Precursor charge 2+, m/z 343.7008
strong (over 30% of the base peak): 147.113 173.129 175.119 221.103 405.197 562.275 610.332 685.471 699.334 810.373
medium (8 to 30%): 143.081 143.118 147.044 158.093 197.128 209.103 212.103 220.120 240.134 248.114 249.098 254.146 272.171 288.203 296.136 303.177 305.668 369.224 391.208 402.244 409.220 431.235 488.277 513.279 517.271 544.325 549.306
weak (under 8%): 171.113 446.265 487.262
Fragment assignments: y1 at 175.12 | y3 at 303.18 | y4 at 431.24 | y5 at 544.33 | b2 at 143.08 | y1-NH3 at 158.09
Best match: AALQGAR - 95%
Modified residues: none | Formula: C28H51N11O9 | Theoretical neutral mass: 685.3871 Da | Mass error: -0.1 ppm | Intensity explained: 18% | Cleavages seen: 4 of 6 | Protein's organism: Homo sapiens | Precursor neutral mass: 685.387 Da

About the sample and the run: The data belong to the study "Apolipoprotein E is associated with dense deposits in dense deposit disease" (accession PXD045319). Origin (species): Homo sapiens. Sample details: material: laser-microdissected glomeruli (FFPE kidney biopsy); clinical group: dense deposit disease. Proteolytic enzyme: trypsin.